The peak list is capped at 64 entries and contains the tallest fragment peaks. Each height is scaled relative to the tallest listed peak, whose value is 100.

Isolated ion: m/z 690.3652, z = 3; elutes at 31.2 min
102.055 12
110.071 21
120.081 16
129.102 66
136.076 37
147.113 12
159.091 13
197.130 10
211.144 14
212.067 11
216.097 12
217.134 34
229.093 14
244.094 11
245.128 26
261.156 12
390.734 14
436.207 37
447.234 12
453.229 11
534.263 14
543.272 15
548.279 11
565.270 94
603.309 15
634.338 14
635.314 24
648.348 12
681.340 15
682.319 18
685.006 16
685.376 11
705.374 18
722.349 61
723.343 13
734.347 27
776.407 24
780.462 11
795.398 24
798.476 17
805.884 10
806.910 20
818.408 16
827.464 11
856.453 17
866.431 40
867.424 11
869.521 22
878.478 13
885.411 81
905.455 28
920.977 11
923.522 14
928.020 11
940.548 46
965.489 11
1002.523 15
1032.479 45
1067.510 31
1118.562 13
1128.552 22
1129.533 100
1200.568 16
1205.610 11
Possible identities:
  LKEVLNTAAPFYSSTWNK [0.99]
Modifications: none
Chemical formula: C96H145N23O28
Mass error: +5.2 ppm
Explained intensity: 54%
Precursor neutral mass: 2068.074 Da
Assigned peaks:
- 147.113: y1
- 261.156: y2
- 447.234: y3
- 548.279: y4
- 635.314: y5
- 722.349: y6
- 885.411: y7
- 1032.479: y8
- 1129.533: y9
- 565.270: y9^2
- 1200.568: y10
- 798.476: b7
- 940.548: b9
- 129.102: y1-H2O
- 780.462: b7-H2O
- 390.734: b7-H2O^2
- 923.522: b9-NH3
- 216.097: int. NT
- 217.134: int. PF-CO
- 245.128: int. PF
- 102.055: Imm-E
- 120.081: Imm-F
- 136.076: Imm-Y
- 159.091: Imm-W

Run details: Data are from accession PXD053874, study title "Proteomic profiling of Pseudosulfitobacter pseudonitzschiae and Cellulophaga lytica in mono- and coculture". Species in the dataset: Cellulophaga lytica and Pseudosulfitobacter pseudonitzschiae. Sample conditions: material: cells from agar colonies; medium: RMAR agar (1.2% agar). The proteins were cleaved with trypsin. Recorded with HCD fragmentation (instrument: Orbitrap Exploris 480).